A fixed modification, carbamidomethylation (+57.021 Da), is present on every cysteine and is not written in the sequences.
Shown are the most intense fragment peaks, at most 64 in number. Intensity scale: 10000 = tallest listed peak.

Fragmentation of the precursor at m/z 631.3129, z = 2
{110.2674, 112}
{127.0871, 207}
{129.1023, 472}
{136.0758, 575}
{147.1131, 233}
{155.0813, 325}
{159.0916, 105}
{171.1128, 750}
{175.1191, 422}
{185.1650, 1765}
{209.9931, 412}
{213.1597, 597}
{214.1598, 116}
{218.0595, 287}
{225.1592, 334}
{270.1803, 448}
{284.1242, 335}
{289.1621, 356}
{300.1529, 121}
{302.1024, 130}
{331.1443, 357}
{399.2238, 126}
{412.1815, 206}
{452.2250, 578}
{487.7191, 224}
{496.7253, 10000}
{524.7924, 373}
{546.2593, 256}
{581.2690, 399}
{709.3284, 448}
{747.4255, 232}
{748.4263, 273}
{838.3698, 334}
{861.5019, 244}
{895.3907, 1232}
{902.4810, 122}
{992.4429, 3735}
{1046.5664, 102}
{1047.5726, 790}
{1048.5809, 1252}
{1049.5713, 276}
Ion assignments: y1 +R at 175.1191; y3 +GG at 289.1621; y4 +Y at 452.2250; y5 +E at 581.2690; y6 +Q at 709.3284; y7 +E at 838.3698; y8 +G at 895.3907; y9 +P at 992.4429; y9^2+ at 496.7253; y10^2+ +V at 546.2593; b2 +LG at 171.1128; b3 +V at 270.1803; y9-H2O^2+ at 487.7191; PG-CO internal at 127.0871; PG internal at 155.0813; PGE internal at 284.1242; PGEQ internal at 412.1815; imm. Y at 136.0758
Putative IDs: {"LGVPGEQEYGGR": "99%"}
PTMs: none | Elemental formula: C54H84N16O19 | Error: +1.1 ppm | Backbone bonds with an ion: 9 of 11 | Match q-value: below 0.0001 | From protein: Thioredoxin reductase (BSQ49_03090, A0A3S6QMV8) | Position in protein: 118-129

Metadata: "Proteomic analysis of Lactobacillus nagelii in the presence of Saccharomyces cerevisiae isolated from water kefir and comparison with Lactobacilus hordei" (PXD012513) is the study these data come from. Cultures TCA-precipitated, acetone washed, urea lysis with glass-bead disruption, DTT reduction, chloroacetamide alkylation, trypsin digestion, C18 desalting; nanoLC C18 120 min gradient on Q Exactive HF, data-dependent HCD, label-free. The sample: organism: Liquorilactobacillus hordei; strain: TMW 1.1822; material: whole culture cells; treatment: none (single culture); time: 10 hour; medium: water kefir medium. The protease used was trypsin. The instrument in this experiment was Q Exactive HF; ions were fragmented by HCD.